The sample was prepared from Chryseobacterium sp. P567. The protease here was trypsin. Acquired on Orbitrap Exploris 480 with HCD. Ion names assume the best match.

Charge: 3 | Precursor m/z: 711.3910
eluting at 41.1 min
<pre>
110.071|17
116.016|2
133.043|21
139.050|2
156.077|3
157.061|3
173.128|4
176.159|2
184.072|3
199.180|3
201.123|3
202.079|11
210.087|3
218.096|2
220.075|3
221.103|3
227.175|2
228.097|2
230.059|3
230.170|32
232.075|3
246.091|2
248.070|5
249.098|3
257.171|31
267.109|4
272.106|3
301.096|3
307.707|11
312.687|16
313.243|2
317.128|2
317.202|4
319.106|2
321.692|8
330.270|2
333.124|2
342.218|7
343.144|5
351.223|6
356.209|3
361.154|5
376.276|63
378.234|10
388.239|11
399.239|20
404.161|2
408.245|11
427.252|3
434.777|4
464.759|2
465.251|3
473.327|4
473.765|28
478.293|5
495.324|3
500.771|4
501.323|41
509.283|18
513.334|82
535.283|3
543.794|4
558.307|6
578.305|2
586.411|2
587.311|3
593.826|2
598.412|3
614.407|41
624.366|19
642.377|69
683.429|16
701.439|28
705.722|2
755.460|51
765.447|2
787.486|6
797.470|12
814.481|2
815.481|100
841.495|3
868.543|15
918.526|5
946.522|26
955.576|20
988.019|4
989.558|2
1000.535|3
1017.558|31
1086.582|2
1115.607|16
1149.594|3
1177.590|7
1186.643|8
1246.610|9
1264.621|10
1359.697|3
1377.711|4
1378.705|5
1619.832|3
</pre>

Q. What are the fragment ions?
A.
376.276 → y1 +K[TMT6plex]
513.334 → y2 +H
257.171 → y2++
642.377 → y3 +E
321.692 → y3++
755.460 → y4 +I
378.234 → y4++
868.543 → y5 +L
434.777 → y5++
955.576 → y6 +S
478.293 → y6++
1115.607 → y7 +C[Carbamidomethyl]
558.307 → y7++
1186.643 → y8 +A
593.826 → y8++
317.202 → b1 +[TMT6plex]-S
388.239 → b2 +A
501.323 → b3 +L
614.407 → b4 +L
701.439 → b5 +S
815.481 → b6 +N
946.522 → b7 +M
1017.558 → b8 +A
1177.590 → b9 +C[Carbamidomethyl]
1264.621 → b10 +S
1377.711 → b11 +L
1619.832 → b13 +IE
495.324 → y2-H2O
624.366 → y3-H2O
312.687 → y3-H2O++
683.429 → b5-H2O
797.470 → b6-H2O
1000.535 → b8-NH3
1246.610 → b10-H2O
1359.697 → b11-H2O
473.327 → a3
586.411 → a4
787.486 → a6
918.526 → a7
989.558 → a8
1149.594 → a9
705.722 → prec-NH3+++
173.128 → int. LS-CO
199.180 → int. LL-CO
201.123 → int. LS
218.096 → int. NM-CO
220.075 → int. C[Carbamidomethyl]S-CO
227.175 → int. LL
230.059 → int. C[Carbamidomethyl]S-H2O
232.075 → int. AC[Carbamidomethyl]
246.091 → int. NM
248.070 → int. C[Carbamidomethyl]S
249.098 → int. EH-H2O
267.109 → int. EH
301.096 → int. AC[Carbamidomethyl]S-H2O
317.128 → int. NMA
319.106 → int. AC[Carbamidomethyl]S
333.124 → int. SNM
343.144 → int. C[Carbamidomethyl]SL-H2O
361.154 → int. C[Carbamidomethyl]SL
404.161 → int. SNMA
110.071 → imm(H)
133.043 → imm(C(cam))
230.170 → whole tag
1378.705 → b11 M+1

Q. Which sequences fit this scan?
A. [TMT6plex]-SALLSNMAC[Carbamidomethyl]SLIEHK[TMT6plex]
Assignment confidence: confident

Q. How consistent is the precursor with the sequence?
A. The calculated m/z equals 711.3918; accordingly, the error equals -1.1 ppm.

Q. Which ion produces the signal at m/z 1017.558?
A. m/z 1017.558 is b8: the first 8 residues (SALLSNMA), charge 1+.

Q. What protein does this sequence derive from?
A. Large ribosomal subunit protein bL17 (rplQ, A0A0N0ZUD8, Chryseobacterium indologenes), residues 18 to 32.